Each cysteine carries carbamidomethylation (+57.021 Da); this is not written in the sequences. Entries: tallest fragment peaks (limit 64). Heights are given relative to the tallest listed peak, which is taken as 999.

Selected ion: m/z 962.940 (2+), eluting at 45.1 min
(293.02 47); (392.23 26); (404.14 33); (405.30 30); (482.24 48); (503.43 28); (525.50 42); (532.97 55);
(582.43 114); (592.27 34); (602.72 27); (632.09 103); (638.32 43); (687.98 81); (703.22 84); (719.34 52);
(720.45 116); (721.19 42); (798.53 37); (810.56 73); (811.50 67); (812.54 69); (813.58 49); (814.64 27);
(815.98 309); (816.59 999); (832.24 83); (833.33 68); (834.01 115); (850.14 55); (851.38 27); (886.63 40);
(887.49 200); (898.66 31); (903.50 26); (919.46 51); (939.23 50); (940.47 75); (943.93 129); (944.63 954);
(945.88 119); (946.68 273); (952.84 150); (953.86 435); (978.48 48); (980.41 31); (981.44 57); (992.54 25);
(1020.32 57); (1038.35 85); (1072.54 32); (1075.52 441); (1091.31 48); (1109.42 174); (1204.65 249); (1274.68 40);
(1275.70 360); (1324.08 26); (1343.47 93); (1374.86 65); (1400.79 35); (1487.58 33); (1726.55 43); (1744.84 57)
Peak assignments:
* 525.50 = y5
* 582.43 = y6
* 719.34 = y7
* 816.59 = y8
* 887.49 = y9
* 944.63 = y10
* 1075.52 = y11
* 1204.65 = y12
* 602.72 = y12^2
* 1275.70 = y13
* 638.32 = y13^2
* 1374.86 = y14
* 687.98 = y14^2
* 834.01 = y16^2
* 898.66 = y17^2
* 721.19 = b6
* 981.44 = b8
* 1038.35 = b9
* 1109.42 = b10
* 1343.47 = b12
* 1400.79 = b13
* 1487.58 = b14
* 1744.84 = b17
* 798.53 = y8-H2O
* 404.14 = b3-H2O
* 632.09 = b5-H2O
* 703.22 = b6-H2O
* 832.24 = b7-H2O
* 1020.32 = b9-H2O
* 1091.31 = b10-H2O
* 953.86 = precursor-H2O^2
Possible peptides:
  EEYEVAEMGAPHGSASVR(+6.02) (0.99)
Elemental formula: C74[13C]6H123N23O30S
Bonds covered: 14 of 17
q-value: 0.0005
Protein: Interferon-induced transmembrane protein 3 (Ifitm3, Q9CQW9)
Location: 25-42
Taxon: Mus musculus

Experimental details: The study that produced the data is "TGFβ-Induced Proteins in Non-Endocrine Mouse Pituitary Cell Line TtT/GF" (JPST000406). The sample material stems from Mus musculus. Sample details: strain: TtT/GF; material: cultured cells; silac mix: vehicle (light) and TGFβ (heavy); fraction: fraction 3. Proteins were digested with trypsin. Spectrometer: LTQ Orbitrap. The fragment scans are low resolution (about ±0.5 m/z).